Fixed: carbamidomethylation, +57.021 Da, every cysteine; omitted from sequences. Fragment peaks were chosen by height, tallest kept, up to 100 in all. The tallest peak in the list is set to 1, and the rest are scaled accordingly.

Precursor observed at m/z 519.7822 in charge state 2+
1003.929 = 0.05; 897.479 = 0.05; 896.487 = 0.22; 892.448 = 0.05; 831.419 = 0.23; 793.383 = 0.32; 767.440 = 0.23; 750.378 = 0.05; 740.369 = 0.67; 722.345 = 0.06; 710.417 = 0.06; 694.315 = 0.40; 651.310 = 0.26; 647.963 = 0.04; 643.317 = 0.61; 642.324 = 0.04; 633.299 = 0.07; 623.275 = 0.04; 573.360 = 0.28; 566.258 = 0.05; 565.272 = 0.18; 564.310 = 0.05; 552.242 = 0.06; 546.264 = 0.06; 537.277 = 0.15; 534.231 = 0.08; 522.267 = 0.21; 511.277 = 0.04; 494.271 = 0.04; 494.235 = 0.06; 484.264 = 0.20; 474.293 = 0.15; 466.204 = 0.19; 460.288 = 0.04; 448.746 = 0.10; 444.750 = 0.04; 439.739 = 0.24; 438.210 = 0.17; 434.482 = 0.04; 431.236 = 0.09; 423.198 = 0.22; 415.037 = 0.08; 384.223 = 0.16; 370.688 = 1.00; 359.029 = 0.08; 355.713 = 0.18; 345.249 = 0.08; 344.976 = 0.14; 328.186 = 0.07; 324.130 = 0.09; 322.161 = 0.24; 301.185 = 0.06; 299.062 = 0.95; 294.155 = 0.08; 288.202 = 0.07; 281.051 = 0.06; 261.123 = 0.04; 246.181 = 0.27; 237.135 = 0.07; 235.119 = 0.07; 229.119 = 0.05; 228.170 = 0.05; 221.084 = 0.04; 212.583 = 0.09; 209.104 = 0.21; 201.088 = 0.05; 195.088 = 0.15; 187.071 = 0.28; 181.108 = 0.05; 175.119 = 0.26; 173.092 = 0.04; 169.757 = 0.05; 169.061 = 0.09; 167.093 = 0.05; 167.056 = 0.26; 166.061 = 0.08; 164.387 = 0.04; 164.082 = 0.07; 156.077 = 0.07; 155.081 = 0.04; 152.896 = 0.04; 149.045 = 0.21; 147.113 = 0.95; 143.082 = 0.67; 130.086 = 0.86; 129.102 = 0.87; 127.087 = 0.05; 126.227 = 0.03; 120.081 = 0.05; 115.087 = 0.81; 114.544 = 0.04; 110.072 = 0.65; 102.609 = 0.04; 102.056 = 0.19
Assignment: AAEGHVEVVK, high
Mods: none
Monoisotopic mass: 1037.5506 Da
Precursor mass error: -0.7 ppm
Share of listed intensity explained: 57%
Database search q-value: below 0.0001
From protein: Glutaminase kidney isoform, mitochondrial (GLS, O94925)
Species: Homo sapiens
Termini: one end was not made by the enzyme
Annotation: 147.11 = y_1 | 246.18 = y_2 | 345.25 = y_3 | 474.29 = y_4 | 573.36 = y_5 | 710.42 = y_6 | 355.71 = y_6++ | 767.44 = y_7 | 384.22 = y_7++ | 896.49 = y_8 | 448.75 = y_8++ | 484.26 = y_9++ | 143.08 = b_2 | 466.20 = b_5 | 565.27 = b_6 | 694.32 = b_7 | 793.38 = b_8 | 892.45 = b_9 | 129.10 = y_1-H2O | 130.09 = y_1-NH3 | 228.17 = y_2-H2O | 439.74 = y_8-H2O++ | 115.09 = a_2 | 438.21 = a_5 | 537.28 = a_6 | 167.09 = int(GH-CO) | 169.06 = int(EG-H2O) | 173.09 = int(AE-CO) | 187.07 = int(EG) | 195.09 = int(GH) | 201.09 = int(AE) | 229.12 = int(VE) | 237.14 = int(HV) | 294.16 = int(GHV) | 324.13 = int(EGH) | 328.19 = int(VEV) | 423.20 = int(EGHV) | 102.06 = immonium E | 110.07 = immonium H

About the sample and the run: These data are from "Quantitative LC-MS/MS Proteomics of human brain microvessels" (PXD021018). Organism: Homo sapiens. The sample: material: brain microvessels; extract: tryptic peptides (FASP). Digestion was done with trypsin. Fragment spectra were generated by HCD and measured on Q Exactive HF.